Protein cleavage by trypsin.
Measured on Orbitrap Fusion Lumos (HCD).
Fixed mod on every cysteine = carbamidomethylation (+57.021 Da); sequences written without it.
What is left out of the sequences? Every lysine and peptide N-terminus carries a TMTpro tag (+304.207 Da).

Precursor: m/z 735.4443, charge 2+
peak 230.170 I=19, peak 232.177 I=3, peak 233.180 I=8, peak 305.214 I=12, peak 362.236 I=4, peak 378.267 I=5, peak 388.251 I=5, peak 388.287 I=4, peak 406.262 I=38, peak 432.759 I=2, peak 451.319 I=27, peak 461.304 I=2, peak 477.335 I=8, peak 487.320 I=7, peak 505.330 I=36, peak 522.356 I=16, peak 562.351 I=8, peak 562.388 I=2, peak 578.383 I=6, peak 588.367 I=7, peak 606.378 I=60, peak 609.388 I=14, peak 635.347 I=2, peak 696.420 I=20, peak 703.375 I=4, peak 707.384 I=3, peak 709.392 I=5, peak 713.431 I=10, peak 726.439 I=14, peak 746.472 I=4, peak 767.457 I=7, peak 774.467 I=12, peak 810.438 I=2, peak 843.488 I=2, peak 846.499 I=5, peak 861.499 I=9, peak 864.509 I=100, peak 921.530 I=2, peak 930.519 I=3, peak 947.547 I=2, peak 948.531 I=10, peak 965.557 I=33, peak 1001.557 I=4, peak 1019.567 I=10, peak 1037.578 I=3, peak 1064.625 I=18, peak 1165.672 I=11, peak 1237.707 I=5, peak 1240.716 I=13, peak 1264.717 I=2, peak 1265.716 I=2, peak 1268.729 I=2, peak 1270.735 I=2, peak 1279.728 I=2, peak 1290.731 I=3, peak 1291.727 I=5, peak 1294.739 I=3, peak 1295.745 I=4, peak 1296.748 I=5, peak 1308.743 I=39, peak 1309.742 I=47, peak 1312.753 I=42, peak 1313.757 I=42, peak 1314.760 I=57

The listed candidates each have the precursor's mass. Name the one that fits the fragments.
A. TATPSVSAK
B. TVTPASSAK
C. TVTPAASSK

B, that is, TVTPASSAK. Matches among the b and y ions: 8 for A, 16 for B and 12 for C.

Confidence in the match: 99%
Annotated peaks:
y1 +K	451.32
y2 +A	522.36
y3 +S	609.39
y4 +S	696.42
y5 +A	767.46
y6 +P	864.51
y6^2+	432.76
y7 +T	965.56
y8 +V	1064.63
b1 +T	406.26
b2 +V	505.33
b3 +T	606.38
b5 +PA	774.47
b6 +S	861.50
b7 +S	948.53
b8 +A	1019.57
y6-18	846.50
y7-18	947.55
b2-18	487.32
b3-18	588.37
b6-18	843.49
b7-18	930.52
b8-18	1001.56
a1	378.27
a2	477.34
a3	578.38
a5	746.47
precursor-18^2+	726.44
cleaved tag	305.21